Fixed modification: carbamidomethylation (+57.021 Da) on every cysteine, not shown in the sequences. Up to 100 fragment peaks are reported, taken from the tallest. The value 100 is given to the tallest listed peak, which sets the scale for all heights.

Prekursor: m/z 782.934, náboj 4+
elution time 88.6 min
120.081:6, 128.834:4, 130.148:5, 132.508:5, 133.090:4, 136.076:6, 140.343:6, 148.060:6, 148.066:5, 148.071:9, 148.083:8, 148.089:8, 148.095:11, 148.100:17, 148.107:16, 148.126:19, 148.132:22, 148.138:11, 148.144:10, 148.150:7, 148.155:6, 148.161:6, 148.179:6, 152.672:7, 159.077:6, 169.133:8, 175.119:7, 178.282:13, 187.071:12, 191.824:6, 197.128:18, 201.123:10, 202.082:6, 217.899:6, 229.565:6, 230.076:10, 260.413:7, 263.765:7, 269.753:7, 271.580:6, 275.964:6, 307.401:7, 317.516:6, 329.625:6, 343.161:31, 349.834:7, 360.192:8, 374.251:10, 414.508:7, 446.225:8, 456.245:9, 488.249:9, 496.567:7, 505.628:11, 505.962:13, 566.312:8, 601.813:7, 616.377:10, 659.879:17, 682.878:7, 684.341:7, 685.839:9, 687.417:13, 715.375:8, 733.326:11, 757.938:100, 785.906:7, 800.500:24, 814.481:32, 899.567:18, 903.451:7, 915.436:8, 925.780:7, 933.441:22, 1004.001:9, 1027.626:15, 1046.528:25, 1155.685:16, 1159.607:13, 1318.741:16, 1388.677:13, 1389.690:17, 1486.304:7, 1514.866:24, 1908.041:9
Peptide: GEQFDRLSLLNDILPVYQQVLAELAKR (99%)
Mods: none | Elemental formula: C141H230N38O42 | Theoretical neutral mass: 3127.7030 Da | Matched intensity: 61% | Cleavages seen: 17 of 26 | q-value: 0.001 | From protein: 5-methyltetrahydropteroyltriglutamate--homocysteine methyltransferase (metE, Q8X8L5) | Position in protein: 175-201 | Species: Escherichia coli | Residues the ladder does not order: G1-E2, Q3-R6, L7-S8, N11-D12, P15-V16, E23-L24, A25-K26
Interpreted peaks: 120.08 F immonium, 136.08 Y immonium, 159.08 a2, 169.13 internal PV-CO, 175.12 y1, 187.07 b2, 197.13 internal PV, 201.12 internal LS, 202.08 internal ND-CO, 230.08 internal ND, 343.16 internal LND, 360.19 internal PVY, 374.25 y3, 456.25 internal LLND, 488.25 internal PVYQ, 505.63 y13+++, 505.96 y13+++ isotope, 616.38 y5, 659.88 y11++, 685.84 b12-H2O++, 687.42 y6, 715.38 internal PVYQQV, 733.33 b6, 757.94 y13++, 800.50 y7, 814.48 y14++, 899.57 y8, 915.44 b8-H2O, 933.44 b8, 1027.63 y9, 1046.53 b9, 1155.69 y10, 1159.61 b10, 1318.74 y11, 1388.68 b12, 1389.69 b12 isotope, 1514.87 y13

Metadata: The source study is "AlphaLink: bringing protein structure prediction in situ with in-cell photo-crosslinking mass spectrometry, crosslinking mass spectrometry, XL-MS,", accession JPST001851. Species of origin: Escherichia coli. Photo-leucine labelled E. coli UV-crosslinked in cells; membrane enrichment, SDS-PAGE in-gel trypsin digestion, SCX then SEC fractionation; C18 nanoLC on Orbitrap Fusion Lumos, DDA, decision-tree HCD, Orbitrap MS2. Experimental condition: run type: fraction series; strain: K12; material: cells; treatment: photo-leucine labelling and in-cell UV crosslinking; dose: 0.75 mM photo-leucine; time: 22 h growth; medium: M9 minimal medium with 0.2% glucose; extract: membrane fraction, crosslinked peptides enriched by SCX and SEC; fraction: SCX18_SEC6. Enzyme: trypsin. MS/MS acquired on Orbitrap Fusion Lumos.